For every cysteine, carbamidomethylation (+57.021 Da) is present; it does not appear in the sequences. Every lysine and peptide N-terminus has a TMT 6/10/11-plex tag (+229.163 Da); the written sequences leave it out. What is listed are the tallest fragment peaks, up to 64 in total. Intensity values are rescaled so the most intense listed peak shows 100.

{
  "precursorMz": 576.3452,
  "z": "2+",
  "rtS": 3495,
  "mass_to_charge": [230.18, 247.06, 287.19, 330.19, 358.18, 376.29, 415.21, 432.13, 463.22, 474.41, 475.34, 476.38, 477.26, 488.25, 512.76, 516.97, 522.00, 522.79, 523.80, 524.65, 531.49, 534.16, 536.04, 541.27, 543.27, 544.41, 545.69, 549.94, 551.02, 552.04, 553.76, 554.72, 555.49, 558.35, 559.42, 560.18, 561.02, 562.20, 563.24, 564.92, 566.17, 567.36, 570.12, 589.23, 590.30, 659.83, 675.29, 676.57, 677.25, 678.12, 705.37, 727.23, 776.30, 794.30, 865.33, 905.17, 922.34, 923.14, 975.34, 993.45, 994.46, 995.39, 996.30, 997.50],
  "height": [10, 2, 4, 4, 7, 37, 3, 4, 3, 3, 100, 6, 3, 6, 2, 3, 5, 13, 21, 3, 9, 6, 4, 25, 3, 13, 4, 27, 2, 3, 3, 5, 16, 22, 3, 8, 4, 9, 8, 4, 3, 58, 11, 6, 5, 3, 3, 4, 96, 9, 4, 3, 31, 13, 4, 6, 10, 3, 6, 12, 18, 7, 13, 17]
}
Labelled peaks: b1 (287.19), a2 (330.19), y1 (376.29), b3 (415.21), y2 (475.34), y2 isotope (476.38), b4-H2O (544.41), b4 (562.20), precursor-H2O^2 (567.36), b5 (677.25), b5 isotope (678.12), b6 (776.30), y5 (794.30), y6 (865.33)
First choice: GAGFDVK (prob. 0.98)
PTMs: only the fixed ones | Elemental formula: C47[13C]8H88N10[15N]2O14 | Calculated monoisotopic mass: 1150.6752 Da | Precursor mass error: +0.6 ppm | Share of listed intensity explained: 51% | Backbone bonds with an ion: 6 of 6 | From protein: Voltage-dependent L-type calcium channel subunit alpha-1C (Cacna1c, Q01815) | Position in protein: 228-234 | Neutral mass: 1150.676 Da

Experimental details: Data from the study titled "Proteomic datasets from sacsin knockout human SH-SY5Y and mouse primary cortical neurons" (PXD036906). This one is from Mus musculus. Digest: trypsin. Dissociation method: CID. The fragment scans are low resolution (about ±0.5 m/z).